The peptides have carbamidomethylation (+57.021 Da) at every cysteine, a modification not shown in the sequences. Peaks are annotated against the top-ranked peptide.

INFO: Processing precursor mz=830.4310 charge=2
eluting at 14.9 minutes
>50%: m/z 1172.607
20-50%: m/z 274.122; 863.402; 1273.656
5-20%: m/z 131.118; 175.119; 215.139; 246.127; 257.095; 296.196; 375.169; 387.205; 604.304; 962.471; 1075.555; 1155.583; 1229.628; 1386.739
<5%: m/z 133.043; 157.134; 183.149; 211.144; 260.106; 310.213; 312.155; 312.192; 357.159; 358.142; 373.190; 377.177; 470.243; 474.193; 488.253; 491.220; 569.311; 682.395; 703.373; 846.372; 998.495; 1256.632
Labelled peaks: 133.043 = immonium C(cam), 175.119 = y1, 183.149 = int. PL-CO, 211.144 = int. PL, 215.139 = int. IT, 246.127 = a2, 260.106 = int. VC, 274.122 = b2, 310.213 = int. PLV, 312.192 = int. ITP, 357.159 = int. CIT-H2O, 373.190 = int. LVC, 375.169 = int. CIT, 377.177 = y3, 387.205 = b3, 470.243 = b4-H2O, 474.193 = y4-NH3, 488.253 = b4, 491.220 = y4, 569.311 = int. PLVCV, 604.304 = y5, 682.395 = int. PLVCVL, 703.373 = y6, 846.372 = y7-NH3, 863.402 = y7, 962.471 = y8, 1075.555 = y9, 1155.583 = y10-NH3, 1172.607 = y10, 1256.632 = y11-NH3, 1273.656 = y11, 1386.739 = y12
Peptide: LCITPLVCVLNSDR [confident, 99%]
Modifications: only the fixed ones | Molecular formula: C70H122N20O22S2 | Error: -0.6 ppm | Backbone bonds with an ion: 11 of 13 | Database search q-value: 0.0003 | Stretches of unproven order: L1-C2, S12-D13

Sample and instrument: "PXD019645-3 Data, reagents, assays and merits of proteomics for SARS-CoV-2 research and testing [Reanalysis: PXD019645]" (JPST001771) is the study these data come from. Sample conditions: material: cells. Proteins were proteolysed with trypsin. Recorded on Orbitrap Fusion Lumos.